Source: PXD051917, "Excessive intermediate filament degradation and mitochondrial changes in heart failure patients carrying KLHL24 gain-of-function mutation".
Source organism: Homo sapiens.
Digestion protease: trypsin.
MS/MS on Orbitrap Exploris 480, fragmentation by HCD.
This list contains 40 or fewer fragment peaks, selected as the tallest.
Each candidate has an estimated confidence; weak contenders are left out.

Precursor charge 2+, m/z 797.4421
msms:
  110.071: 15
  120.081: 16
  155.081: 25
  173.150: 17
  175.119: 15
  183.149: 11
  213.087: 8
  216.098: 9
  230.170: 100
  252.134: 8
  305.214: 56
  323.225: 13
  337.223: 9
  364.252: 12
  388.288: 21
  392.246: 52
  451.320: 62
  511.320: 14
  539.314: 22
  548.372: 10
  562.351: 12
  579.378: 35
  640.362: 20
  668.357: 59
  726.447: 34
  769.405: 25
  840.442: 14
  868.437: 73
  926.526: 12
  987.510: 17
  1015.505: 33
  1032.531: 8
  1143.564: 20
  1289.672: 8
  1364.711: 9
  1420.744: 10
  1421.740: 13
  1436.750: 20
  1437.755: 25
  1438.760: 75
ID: [+304.2071]-SFEEAFQK[+304.2071]
ID confidence: 99%
PTMs: a TMTpro tag on the N-terminus and a TMTpro tag on K8 | Elemental formula: C61[13C]14H114N12[15N]4O21 | Monoisotopic mass: 1592.8696 Da | Share of listed intensity explained: 55% | Protein match: Multifunctional protein CAD (CAD, P27708) | Precursor neutral mass: 1592.870 Da | Order not fixed by the main ion series: E4-A5
Identified fragments: immonium F at 120.081 | intact tag at 305.214 | a1+ at 364.252 | b1+ at 392.246 | y1+ at 451.320 | a2+ at 511.320 | b2+ at 539.314 | y2-NH3+ at 562.351 | y2+ at 579.378 | a3+ at 640.362 | b3+ at 668.357 | y3+ at 726.447 | a5+ at 840.442 | b5+ at 868.437 | y5+ at 926.526 | a6+ at 987.510 | b6+ at 1015.505 | b7+ at 1143.564